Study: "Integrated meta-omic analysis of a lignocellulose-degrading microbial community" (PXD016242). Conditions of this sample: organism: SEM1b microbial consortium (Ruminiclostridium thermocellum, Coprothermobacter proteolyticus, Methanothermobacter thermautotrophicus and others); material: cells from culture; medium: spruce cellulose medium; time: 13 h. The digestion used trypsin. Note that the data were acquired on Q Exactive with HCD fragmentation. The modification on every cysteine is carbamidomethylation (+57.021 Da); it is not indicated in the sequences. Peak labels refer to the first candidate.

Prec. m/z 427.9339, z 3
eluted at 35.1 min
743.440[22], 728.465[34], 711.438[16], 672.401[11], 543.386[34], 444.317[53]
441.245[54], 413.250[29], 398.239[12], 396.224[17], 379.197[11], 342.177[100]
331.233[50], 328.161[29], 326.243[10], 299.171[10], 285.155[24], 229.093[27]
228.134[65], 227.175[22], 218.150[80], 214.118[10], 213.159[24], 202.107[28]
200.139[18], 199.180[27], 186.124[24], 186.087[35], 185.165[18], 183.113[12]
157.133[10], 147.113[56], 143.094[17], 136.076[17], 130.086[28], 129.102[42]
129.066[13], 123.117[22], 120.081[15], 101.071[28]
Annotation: 147.113 -> y1 | 218.150 -> y2 | 331.233 -> y3 | 444.317 -> y4 | 543.386 -> y5 | 728.465 -> y7 | 228.134 -> b2 | 342.177 -> b3 | 441.245 -> b4 | 129.102 -> y1-H2O | 130.086 -> y1-NH3 | 711.438 -> y7-NH3 | 200.139 -> a2 | 413.250 -> a4 | 185.165 -> internal-VL-CO | 186.087 -> internal-GQ | 186.124 -> internal-NV-CO | 199.180 -> internal-LL-CO | 213.159 -> internal-VL | 214.118 -> internal-NV | 227.175 -> internal-LL | 229.093 -> internal-NN | 285.155 -> internal-GQV | 299.171 -> internal-LGQ | 326.243 -> internal-VLL | 328.161 -> internal-NNV | 398.239 -> internal-VLGQ | 101.071 -> Q immonium
Proposed peptide: INNVLGQVLLAK (confidence 99%)
PTMs: none
Precursor error: -1.4 ppm
Share of listed intensity explained: 83%
Order not fixed by the main ion series: I1-N2, G6-Q7